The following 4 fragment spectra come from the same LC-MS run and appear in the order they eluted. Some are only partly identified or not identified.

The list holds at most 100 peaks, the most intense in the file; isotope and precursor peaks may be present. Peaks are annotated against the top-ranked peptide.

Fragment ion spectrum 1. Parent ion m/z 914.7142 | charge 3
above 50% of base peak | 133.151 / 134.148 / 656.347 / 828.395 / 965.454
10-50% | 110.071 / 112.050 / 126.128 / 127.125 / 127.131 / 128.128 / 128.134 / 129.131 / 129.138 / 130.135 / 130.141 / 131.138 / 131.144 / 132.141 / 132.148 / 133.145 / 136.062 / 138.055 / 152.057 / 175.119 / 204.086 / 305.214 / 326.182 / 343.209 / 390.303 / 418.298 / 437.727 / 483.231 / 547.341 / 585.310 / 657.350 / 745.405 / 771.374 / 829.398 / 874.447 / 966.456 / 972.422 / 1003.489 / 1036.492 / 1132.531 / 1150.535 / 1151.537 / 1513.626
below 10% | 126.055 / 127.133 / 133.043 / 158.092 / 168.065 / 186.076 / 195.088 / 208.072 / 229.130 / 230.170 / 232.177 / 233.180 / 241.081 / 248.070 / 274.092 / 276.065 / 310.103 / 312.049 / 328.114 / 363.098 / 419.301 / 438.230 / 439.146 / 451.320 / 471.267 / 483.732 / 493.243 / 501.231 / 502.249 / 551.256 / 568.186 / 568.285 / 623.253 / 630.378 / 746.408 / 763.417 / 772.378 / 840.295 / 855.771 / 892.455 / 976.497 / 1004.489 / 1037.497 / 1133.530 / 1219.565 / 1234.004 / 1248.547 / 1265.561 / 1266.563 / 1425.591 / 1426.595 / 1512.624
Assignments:
ion	m/z
imm(H)	110.071
tag reporter	126.128
tag reporter	127.125
tag reporter	127.131
tag reporter	127.133
tag reporter	128.128
tag reporter	128.134
tag reporter	129.131
tag reporter	129.138
tag reporter	130.135
tag reporter	130.141
tag reporter	131.138
tag reporter	131.144
tag reporter	132.141
tag reporter	132.148
imm(C(cam))	133.043
tag reporter	133.145
tag reporter	133.151
tag reporter	134.148
y1-NH3+	158.092
y1+	175.119
internal HG	195.088
y2-NH3+	229.130
internal SC[+57.0215]	248.070
internal C[+57.0215]D	276.065
cleaved tag	305.214
y3-NH3+	326.182
y3+	343.209
internal SC[+57.0215]D	363.098
a1+	390.303
b1+	418.298
b1+ M+1	419.301
y4+	471.267
y9++	483.231
y9++ M+1	483.732
b2+	547.341
y5-NH3+	568.285
y5+	585.310
b3-H3PO4+	630.378
y6+	656.347
y6+ M+1	657.350
b4-H3PO4+	745.405
b4-H3PO4+ M+1	746.408
y7+	771.374
y7+ M+1	772.378
y8+	828.395
y8+ M+1	829.398
b5-H3PO4+	874.447
y9+	965.454
y9+ M+1	966.456
b5+	972.422
b6-H3PO4+	1003.489
b6-H3PO4+ M+1	1004.489
y10+	1036.492
y10+ M+1	1037.497
b7-H3PO4+	1132.531
b7-H3PO4+ M+1	1133.530
y11+	1150.535
y11+ M+1	1151.537
b8-H3PO4+	1219.565
y12+	1265.561
y12+ M+1	1266.563
y13+	1425.591
y13+ M+1	1426.595
y14+	1512.624
Possible identities:
1. [+304.2071]-IET[+79.9663]DEEESC[+57.0215]DNAHGDANQPAR | 99%

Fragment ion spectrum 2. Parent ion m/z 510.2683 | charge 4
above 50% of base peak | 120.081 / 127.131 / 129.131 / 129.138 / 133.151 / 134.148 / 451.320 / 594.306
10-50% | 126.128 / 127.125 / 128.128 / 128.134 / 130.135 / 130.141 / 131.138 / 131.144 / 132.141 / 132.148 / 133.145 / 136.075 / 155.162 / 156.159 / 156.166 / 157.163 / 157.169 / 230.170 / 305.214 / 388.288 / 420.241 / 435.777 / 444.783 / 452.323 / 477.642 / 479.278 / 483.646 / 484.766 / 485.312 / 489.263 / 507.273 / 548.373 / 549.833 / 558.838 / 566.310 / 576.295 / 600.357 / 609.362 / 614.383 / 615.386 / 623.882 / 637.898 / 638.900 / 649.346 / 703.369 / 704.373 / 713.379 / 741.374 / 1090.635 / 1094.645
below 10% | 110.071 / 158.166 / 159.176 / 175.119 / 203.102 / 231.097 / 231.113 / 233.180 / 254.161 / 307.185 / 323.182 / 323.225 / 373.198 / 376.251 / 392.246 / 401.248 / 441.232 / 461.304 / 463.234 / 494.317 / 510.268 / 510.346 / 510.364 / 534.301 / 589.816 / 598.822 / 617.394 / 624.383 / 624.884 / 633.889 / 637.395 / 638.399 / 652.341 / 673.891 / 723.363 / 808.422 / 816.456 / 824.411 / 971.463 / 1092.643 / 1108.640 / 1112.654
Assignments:
ion	m/z
imm(F)	120.081
tag reporter	126.128
tag reporter	127.125
tag reporter	127.131
tag reporter	128.128
tag reporter	128.134
tag reporter	129.131
tag reporter	129.138
tag reporter	130.135
tag reporter	130.141
tag reporter	131.138
tag reporter	131.144
tag reporter	132.141
tag reporter	132.148
tag reporter	133.145
tag reporter	133.151
tag reporter	134.148
internal TE-CO	203.102
internal TE	231.097
internal PR	254.161
cleaved tag	305.214
a1+	392.246
b1+	420.241
y5-H3PO4++	435.777
y1+	451.320
y1+ M+1	452.323
a2+	479.278
y5++	484.766
y6-H3PO4++	485.312
b2-H2O+	489.263
b2+	507.273
parent++++	510.268
y6++	534.301
y2+	548.373
y7-H3PO4++	549.833
a3+	566.310
b3-H2O+	576.295
y7-H2O++	589.816
b3+	594.306
y7++	598.822
y8-H3PO4++	600.357
y3-H3PO4+	617.394
y8++	649.346
y9-H3PO4++	673.891
a4+	713.379
b4-H2O+	723.363
b4+	741.374
b5-H2O+	824.411
b6+	971.463
Possible identities:
1. [+304.2071]-DSSFTEVPRS[+79.9663]PK[+304.2071] | 99%

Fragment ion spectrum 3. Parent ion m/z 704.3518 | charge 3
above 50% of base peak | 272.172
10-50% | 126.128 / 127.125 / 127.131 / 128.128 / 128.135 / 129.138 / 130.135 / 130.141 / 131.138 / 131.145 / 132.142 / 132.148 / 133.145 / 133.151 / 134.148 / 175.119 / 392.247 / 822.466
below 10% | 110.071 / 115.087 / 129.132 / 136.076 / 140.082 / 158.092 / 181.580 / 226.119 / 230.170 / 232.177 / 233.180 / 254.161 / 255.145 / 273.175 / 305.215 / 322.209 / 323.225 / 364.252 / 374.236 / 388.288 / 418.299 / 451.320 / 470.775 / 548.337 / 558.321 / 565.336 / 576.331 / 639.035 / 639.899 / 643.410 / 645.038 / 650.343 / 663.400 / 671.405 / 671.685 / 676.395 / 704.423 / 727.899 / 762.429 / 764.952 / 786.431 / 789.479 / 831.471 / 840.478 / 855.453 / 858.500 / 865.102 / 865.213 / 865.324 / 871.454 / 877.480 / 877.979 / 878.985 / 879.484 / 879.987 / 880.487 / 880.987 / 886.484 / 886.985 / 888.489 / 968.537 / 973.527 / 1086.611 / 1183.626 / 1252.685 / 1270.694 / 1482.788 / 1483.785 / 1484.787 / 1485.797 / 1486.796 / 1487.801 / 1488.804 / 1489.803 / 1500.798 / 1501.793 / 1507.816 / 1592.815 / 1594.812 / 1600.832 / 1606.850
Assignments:
ion	m/z
tag reporter	126.128
tag reporter	127.125
tag reporter	127.131
tag reporter	128.128
tag reporter	128.135
tag reporter	129.132
tag reporter	129.138
tag reporter	130.135
tag reporter	130.141
tag reporter	131.138
tag reporter	131.145
tag reporter	132.142
tag reporter	132.148
tag reporter	133.145
tag reporter	133.151
tag reporter	134.148
y1-NH3+	158.092
y1+	175.119
y2-H2O+	254.161
y2-NH3+	255.145
y2+	272.172
y2+ M+1	273.175
cleaved tag	305.215
a1+	364.252
b1+	392.247
internal K[+304.2071]D	548.337
b3-H3PO4+	558.321
y7-H3PO4++	565.336
b4-H3PO4+	671.405
parent-H3PO4+++	671.685
internal QK[+304.2071]D	676.395
b5-H3PO4+	786.431
internal IQK[+304.2071]D	789.479
b10-H3PO4++	871.454
Possible identities:
1. [+304.2071]-SPS[+79.9663]IDS[+79.9663]IQK[+304.2071]DPR | 95%
2. [+304.2071]-S[+79.9663]PSIDS[+79.9663]IQK[+304.2071]DPR | 5%
The site of the modification is ambiguous.

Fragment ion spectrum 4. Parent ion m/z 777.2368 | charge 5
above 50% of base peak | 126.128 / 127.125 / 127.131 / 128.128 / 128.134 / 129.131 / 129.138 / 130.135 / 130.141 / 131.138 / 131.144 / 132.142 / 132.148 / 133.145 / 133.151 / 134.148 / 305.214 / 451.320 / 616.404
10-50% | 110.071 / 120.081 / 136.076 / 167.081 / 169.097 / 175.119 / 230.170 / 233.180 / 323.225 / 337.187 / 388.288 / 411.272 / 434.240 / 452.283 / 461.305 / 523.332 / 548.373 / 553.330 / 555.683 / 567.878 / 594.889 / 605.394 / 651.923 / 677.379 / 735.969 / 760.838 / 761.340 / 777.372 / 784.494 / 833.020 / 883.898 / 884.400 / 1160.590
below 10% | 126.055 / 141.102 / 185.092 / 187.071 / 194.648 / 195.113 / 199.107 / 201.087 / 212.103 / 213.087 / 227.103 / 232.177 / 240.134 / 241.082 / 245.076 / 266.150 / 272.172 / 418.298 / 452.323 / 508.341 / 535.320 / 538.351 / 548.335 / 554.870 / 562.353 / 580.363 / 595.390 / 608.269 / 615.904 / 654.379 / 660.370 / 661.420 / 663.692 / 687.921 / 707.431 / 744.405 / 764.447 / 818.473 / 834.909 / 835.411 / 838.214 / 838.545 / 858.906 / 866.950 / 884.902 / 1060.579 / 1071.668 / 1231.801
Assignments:
ion	m/z
imm(F)	120.081
tag reporter	126.128
tag reporter	127.125
tag reporter	127.131
tag reporter	128.128
tag reporter	128.134
tag reporter	129.131
tag reporter	129.138
tag reporter	130.135
tag reporter	130.141
tag reporter	131.138
tag reporter	131.144
tag reporter	132.142
tag reporter	132.148
tag reporter	133.145
tag reporter	133.151
tag reporter	134.148
internal PAA	240.134
internal PPA	266.150
cleaved tag	305.214
internal PPAA	337.187
y6+++	411.272
internal PPPAA	434.240
y1+	451.320
b1+	452.283
y1+ M+1	452.323
y2+	508.341
y10+++	523.332
b2-H2O+	535.320
b2+	553.330
y11+++	555.683
y5++	567.878
y3+	605.394
y6++	616.404
y7++	651.923
y9++	735.969
y10++	784.494
b5+	818.473
y11++	833.020
b15-H3PO4++	1060.579
b9-H3PO4+	1160.590
y6+	1231.801
Possible identities:
1. [+304.2071]-FTPPAESGS[+79.9663]PSK[+304.2071]ETLPPPAAPPK[+304.2071]PGK[+304.2071] | 60%
2. [+304.2071]-FTPPAES[+79.9663]GSPSK[+304.2071]ETLPPPAAPPK[+304.2071]PGK[+304.2071] | 30%
The site of the modification is ambiguous.

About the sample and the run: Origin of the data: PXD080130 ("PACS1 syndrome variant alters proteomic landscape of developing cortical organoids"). Material from Homo sapiens was analysed. Experimental condition: material: cortical organoids. Digestion of the proteins employed trypsin. Setup: Orbitrap Fusion Lumos, HCD.